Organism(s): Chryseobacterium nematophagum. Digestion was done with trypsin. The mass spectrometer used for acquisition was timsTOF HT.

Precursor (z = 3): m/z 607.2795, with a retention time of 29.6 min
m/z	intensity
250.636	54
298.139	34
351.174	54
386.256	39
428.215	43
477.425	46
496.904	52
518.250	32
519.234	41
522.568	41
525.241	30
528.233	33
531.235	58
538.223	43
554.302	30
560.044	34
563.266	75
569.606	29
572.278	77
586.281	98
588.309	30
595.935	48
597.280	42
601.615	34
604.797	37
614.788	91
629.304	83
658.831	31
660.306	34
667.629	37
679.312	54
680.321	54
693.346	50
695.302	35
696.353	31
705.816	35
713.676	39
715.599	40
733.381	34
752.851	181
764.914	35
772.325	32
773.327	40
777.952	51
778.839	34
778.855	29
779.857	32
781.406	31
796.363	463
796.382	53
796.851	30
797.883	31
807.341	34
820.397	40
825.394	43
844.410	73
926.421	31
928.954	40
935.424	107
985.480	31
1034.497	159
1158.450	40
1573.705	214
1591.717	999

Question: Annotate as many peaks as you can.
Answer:
- 298.139: b3-H2O+
- 586.281: y9++
- 614.788: y10++
- 679.312: y11++
- 752.851: y12++
- 796.363: y13++
- 820.397: y6+
- 935.424: y7+
- 1034.497: y8+
- 1573.705: y13-H2O+
- 1591.717: y13+

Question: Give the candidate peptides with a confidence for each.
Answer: DISFEGHVDEEQMKR 99%

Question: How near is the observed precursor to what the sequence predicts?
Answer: The error is -2.2 ppm relative to the theoretical m/z of 607.2808.